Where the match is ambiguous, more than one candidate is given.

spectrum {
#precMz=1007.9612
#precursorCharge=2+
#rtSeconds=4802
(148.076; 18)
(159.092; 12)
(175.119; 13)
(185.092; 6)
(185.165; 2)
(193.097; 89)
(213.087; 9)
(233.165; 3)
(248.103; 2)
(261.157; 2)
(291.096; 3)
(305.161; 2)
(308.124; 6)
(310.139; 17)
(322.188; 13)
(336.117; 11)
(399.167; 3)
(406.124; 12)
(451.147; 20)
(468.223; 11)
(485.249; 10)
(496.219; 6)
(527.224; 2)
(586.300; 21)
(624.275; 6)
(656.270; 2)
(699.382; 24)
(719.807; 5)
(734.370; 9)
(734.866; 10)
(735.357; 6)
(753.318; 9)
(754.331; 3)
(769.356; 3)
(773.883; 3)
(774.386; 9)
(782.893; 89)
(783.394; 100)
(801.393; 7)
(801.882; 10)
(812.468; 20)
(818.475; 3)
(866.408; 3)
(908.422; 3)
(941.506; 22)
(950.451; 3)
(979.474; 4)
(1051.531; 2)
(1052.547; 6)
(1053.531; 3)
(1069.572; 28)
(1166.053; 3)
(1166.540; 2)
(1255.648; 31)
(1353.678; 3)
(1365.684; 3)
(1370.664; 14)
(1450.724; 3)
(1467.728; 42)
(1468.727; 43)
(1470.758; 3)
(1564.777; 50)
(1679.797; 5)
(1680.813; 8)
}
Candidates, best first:
- (cam)-YDDPPDWQEILTYFR, 0.65
- YD(cam)DPPDWQEILTYFR, 0.10
The doubt is over which residue is modified.
Marked peaks, assuming the first:
- 159.09: immonium W
- 175.12: y1
- 185.09: internal DP-CO
- 193.10: a1
- 213.09: internal DP
- 305.16: y2-NH3
- 308.12: a2
- 310.14: internal DPP
- 322.19: y2
- 336.12: b2
- 399.17: internal PDW
- 451.15: b3
- 468.22: y3-NH3
- 485.25: y3
- 496.22: internal PPDW
- 527.22: internal PDWQ
- 586.30: y4
- 624.28: internal PPDWQ
- 656.27: internal PDWQE
- 699.38: y5
- 734.37: y11(2+)
- 734.87: y11(2+) iso1
- 753.32: internal PPDWQE
- 769.36: internal PDWQEI
- 773.88: y12-H2O(2+)
- 774.39: y12-NH3(2+)
- 782.89: y12(2+)
- 783.39: y12(2+) iso1
- 812.47: y6
- 941.51: y7
- 1052.55: y8-NH3
- 1069.57: y8
- 1255.65: y9
- 1370.66: y10
- 1467.73: y11
- 1468.73: y11 iso1
- 1564.78: y12
- 1679.80: y13
- 1680.81: y13 iso1

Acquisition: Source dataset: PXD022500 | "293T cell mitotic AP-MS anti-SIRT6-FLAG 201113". Sample organism: Homo sapiens. Digest: trypsin. Instrument and fragmentation method: Q Exactive HF, HCD.